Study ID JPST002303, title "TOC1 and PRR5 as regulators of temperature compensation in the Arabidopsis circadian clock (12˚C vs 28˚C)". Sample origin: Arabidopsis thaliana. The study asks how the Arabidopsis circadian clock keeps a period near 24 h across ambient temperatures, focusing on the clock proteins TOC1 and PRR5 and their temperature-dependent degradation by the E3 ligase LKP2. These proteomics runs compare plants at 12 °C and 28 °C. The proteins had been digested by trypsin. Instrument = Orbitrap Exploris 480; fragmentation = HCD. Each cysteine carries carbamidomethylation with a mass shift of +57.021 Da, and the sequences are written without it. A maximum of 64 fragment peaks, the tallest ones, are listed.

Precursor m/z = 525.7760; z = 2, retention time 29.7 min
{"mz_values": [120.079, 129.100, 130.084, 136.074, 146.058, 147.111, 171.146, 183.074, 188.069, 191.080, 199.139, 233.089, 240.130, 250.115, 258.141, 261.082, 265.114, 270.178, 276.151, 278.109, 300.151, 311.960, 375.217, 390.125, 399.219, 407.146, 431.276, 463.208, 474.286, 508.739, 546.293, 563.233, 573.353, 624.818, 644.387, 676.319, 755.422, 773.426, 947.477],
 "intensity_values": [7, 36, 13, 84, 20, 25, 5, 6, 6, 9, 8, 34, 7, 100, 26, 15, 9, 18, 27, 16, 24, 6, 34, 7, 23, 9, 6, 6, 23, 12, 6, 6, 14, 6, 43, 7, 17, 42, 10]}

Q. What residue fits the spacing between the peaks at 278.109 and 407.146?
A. Observed 129.037, residue mass 129.043, matched to glutamate (E).

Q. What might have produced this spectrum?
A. NYEAVVVEK 99%

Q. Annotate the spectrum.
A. 147.111 -> y1, 276.151 -> y2, 375.217 -> y3, 474.286 -> y4, 573.353 -> y5, 644.387 -> y6, 773.426 -> y7, 278.109 -> b2, 407.146 -> b3, 676.319 -> b6, 129.100 -> y1-H2O, 130.084 -> y1-NH3, 258.141 -> y2-H2O, 755.422 -> y7-H2O, 261.082 -> b2-NH3, 390.125 -> b3-NH3, 250.115 -> a2, 171.146 -> internal-VV-CO, 199.139 -> internal-VV, 270.178 -> internal-AVV, 300.151 -> internal-EAV, 399.219 -> internal-EAVV, 463.208 -> internal-YEAV, 136.074 -> immonium Y

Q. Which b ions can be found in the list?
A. b2, b3 and b6.

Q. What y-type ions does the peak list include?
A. y1, y2, y3, y4, y5, y6 and y7.

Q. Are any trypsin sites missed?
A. No missed sites.

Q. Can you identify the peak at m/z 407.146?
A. It is b3 at m/z 407.146: the first 3 residues (NYE), charge 1+.